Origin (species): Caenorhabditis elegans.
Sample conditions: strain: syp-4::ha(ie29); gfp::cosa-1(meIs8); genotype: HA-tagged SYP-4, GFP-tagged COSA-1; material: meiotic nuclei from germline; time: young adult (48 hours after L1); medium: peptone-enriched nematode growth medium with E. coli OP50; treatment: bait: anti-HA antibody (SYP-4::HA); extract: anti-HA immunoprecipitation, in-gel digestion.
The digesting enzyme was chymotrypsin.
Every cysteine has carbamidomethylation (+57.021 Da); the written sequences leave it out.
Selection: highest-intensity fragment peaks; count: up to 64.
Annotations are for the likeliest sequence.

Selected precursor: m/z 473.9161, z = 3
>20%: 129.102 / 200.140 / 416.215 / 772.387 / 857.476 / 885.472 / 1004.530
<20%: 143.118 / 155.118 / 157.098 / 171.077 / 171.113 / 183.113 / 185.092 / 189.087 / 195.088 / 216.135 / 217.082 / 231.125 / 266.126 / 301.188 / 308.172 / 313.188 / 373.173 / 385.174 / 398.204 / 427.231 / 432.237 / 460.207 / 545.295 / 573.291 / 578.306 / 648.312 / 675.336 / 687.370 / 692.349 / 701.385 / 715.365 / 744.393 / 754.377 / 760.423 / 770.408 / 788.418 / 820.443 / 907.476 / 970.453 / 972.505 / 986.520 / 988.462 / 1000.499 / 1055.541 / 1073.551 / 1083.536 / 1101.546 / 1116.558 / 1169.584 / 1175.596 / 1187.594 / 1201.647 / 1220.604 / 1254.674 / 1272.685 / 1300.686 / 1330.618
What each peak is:
183.113: b2-NH3
200.140: b2
301.188: b3
308.172: internal HGI
313.188: internal PSK
398.204: b4-H2O
416.215: b4
427.231: y4
460.207: internal HQHG
578.306: internal PSKHQ
692.349: y6
715.365: internal PSKHQH
820.443: y7
907.476: y8
986.520: y9-H2O
1004.530: y9
1101.546: y10-H2O
1169.584: b11-H2O
1187.594: b11
1220.604: y11
1272.685: a12
1300.686: b12
Best candidate: AKTDPSKHQHGIT (high, 99%)
Modified residues: none; Error: -0.1 ppm; Intensity explained: 34%; Source protein: Isovaleryl-CoA dehydrogenase, mitochondrial (ivd-1, G5EEH6); Residues: 206-218; Protein's organism: Caenorhabditis elegans; Measured neutral mass: 1418.726 Da; Stretches of unproven order: A1-K2, H8-Q9, H10-G11